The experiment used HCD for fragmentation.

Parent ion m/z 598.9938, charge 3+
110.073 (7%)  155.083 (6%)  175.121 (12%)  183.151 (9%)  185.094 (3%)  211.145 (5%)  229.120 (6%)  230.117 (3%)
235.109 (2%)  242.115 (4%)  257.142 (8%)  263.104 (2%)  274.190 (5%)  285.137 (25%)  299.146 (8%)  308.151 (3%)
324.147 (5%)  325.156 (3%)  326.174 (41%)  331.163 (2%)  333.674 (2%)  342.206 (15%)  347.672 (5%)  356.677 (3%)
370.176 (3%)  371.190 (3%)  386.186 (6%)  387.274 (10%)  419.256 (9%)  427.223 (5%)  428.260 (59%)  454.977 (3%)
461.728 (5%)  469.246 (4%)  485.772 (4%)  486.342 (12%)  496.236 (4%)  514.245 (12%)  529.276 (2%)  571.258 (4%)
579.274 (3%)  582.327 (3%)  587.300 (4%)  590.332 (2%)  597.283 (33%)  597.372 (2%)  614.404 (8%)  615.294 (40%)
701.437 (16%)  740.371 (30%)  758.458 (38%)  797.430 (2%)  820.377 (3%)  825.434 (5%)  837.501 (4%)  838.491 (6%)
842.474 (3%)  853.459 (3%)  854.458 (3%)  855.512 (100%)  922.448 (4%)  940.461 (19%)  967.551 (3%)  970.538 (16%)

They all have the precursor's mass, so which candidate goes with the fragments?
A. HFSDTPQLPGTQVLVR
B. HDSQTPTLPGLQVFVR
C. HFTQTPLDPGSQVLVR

Choose C, HFTQTPLDPGSQVLVR. How many b and y ions does each candidate match? 6 for A, 2 for B and 19 for C.

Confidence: confident
Ions assigned: 855.51 -> y8, 428.26 -> y8^2+, 326.17 -> int(PLD), 615.29 -> b5, 758.46 -> y7, 597.28 -> b5-H2O, 285.14 -> b2, 940.46 -> b8, 701.44 -> y6, 970.54 -> y9, 175.12 -> y1, 486.34 -> y4, 514.25 -> b4, 387.27 -> y3, 183.15 -> int(PL-CO), 419.26 -> y8-H2O^2+, 614.40 -> y5, 257.14 -> a2, 299.15 -> b5-H2O^2+, 110.07 -> immonium H, 229.12 -> int(LD), 155.08 -> int(PG), 838.49 -> y8-NH3, 386.19 -> b3, 427.22 -> int(TPLD), 461.73 -> b8-H2O^2+, 274.19 -> y2, 825.43 -> b7, 347.67 -> b6-H2O^2+, 211.15 -> int(PL), 469.25 -> int(PGSQV), 922.45 -> b8-H2O, 587.30 -> a5, 485.77 -> y9^2+, 496.24 -> b4-H2O, 242.12 -> int(PGS), 837.50 -> y8-H2O, 308.15 -> b5^2+, 370.18 -> int(PGSQ), 582.33 -> y11-NH3^2+, 230.12 -> int(TQ), 356.68 -> b6^2+, 597.37 -> y5-NH3, 331.16 -> int(TQT)